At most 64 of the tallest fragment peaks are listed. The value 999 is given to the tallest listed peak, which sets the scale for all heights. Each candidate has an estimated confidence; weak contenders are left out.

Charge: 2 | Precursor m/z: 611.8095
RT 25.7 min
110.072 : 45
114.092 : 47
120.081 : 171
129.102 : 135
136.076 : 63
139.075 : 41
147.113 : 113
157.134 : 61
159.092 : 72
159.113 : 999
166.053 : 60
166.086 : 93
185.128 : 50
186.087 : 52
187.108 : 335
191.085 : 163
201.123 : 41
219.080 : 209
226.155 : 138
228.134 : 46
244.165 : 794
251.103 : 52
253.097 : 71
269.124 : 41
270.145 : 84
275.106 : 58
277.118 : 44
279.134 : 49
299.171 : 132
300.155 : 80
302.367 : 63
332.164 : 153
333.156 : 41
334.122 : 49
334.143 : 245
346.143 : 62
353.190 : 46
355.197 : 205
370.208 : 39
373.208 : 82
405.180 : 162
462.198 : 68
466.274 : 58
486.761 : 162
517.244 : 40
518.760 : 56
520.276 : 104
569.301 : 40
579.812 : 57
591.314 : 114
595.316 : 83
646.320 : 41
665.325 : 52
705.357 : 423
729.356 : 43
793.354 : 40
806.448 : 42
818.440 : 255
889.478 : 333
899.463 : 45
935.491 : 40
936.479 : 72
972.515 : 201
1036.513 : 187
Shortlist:
- SVM(ox)AINAFEPK (confident)
Modifications: oxidation on M3 | Molecular formula: C54H87N13O17S | Error: -1.6 ppm | Intensity explained: 80% | Observed mass: 1221.604 Da
Fragment matches: a_2 at 159.113, y_2 at 244.165, y_6 at 705.357, b_2 at 187.108, y_8 at 889.478, y_7 at 818.440, b_3 at 334.143, internal M(ox)A at 219.080, y_3-18 at 355.197, y_9-64 at 972.515, y_9 at 1036.513, imm F at 120.081, internal M(ox)A-28 at 191.085, b_4 at 405.180, y_9-64(2+) at 486.761, internal M(ox)AI at 332.164, y_2-18 at 226.155, y_1-18 at 129.102, internal AIN at 299.171, y_5 at 591.314, y_1 at 147.113, y_4 at 520.276, b_3-64 at 270.145, y_3 at 373.208, internal NAFE at 462.198, internal AI-28 at 157.134, precursor-64(2+) at 579.812, y_9(2+) at 518.760, internal NA at 186.087, internal AI at 185.128, internal IN at 228.134, internal FE at 277.118, internal NAF at 333.156, internal AINA at 370.208

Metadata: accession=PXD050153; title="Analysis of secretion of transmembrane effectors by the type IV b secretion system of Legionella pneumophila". The sample originates from Legionella pneumophila. The digest was prepared with trypsin. Spectra from Q Exactive, fragmentation method HCD.